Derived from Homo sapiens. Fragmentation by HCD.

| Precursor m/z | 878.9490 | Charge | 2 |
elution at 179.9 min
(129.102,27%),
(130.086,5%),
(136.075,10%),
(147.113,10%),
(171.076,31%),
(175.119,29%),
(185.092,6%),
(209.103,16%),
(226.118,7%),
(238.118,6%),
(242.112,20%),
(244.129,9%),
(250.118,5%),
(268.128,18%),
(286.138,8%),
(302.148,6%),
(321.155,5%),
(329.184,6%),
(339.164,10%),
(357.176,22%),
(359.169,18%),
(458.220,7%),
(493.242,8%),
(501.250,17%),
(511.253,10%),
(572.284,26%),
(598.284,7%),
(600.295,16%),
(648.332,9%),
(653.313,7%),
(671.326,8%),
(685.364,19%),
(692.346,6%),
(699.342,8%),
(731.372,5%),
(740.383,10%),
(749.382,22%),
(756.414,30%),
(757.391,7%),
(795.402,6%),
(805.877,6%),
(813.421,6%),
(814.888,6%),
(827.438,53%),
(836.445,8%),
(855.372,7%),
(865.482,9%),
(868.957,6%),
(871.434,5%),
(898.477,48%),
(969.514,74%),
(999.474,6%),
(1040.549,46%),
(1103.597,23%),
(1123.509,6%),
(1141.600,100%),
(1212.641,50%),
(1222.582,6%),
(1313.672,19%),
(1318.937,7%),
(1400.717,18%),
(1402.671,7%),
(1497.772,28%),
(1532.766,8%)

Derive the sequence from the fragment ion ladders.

The precursor ion at m/z 878.9490 carries charge 2+, so its neutral mass is 1755.883 Da.

With water plus a proton (19.018) as the starting point, the y ladder from the C-terminus reads:
y1 175.119: +156.101 = R
y3 501.250: +326.131 = a gap consistent with Y + Y
y4 572.284: +71.034 = A
y5 685.364: +113.080 = L/I
y6 756.414: +71.050 = A
y7 827.438: +71.024 = A
y8 898.477: +71.039 = A
y9 969.514: +71.037 = A
y10 1040.549: +71.035 = A
y11 1141.600: +101.051 = T
y12 1212.641: +71.041 = A
y13 1313.672: +101.031 = T
y14 1400.717: +87.045 = S
y15 1497.772: +97.055 = P
MH+ minus the last y ion: 259.12 = a gap that fits C(+57.02) + V, or K + M, or M + Q (order open)

The steps fix <259.12>PSTATAAAAALA<326.131>R, where a mass stands for residues that they leave open. Any L could be I.

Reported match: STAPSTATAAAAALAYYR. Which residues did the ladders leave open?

STA accounts for the 259.12 gap (calc. 259.117).
YY accounts for the 326.131 gap (calc. 326.127).
Calculated mass 1755.879 Da; observed 1755.883 Da.

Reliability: near certain
What each peak is: 136.075 is imm Y | 171.076 is b2-H2O | 175.119 is y1 | 185.092 is int PS | 226.118 is int ATA-H2O | 242.112 is b3-H2O | 244.129 is int ATA | 268.128 is int PST-H2O | 286.138 is int PST | 321.155 is y2-NH3 | 329.184 is a4 | 339.164 is b4-H2O | 357.176 is b4 | 501.250 is y3 | 511.253 is int LAYY | 572.284 is y4 | 598.284 is b7-H2O | 648.332 is y13-H2O^2 | 685.364 is y5 | 692.346 is y14-NH3^2 | 740.383 is y15-H2O^2 | 749.382 is y15^2 | 756.414 is y6 | 827.438 is y7 | 898.477 is y8 | 969.514 is y9 | 1040.549 is y10 | 1141.600 is y11 | 1212.641 is y12 | 1313.672 is y13 | 1400.717 is y14 | 1497.772 is y15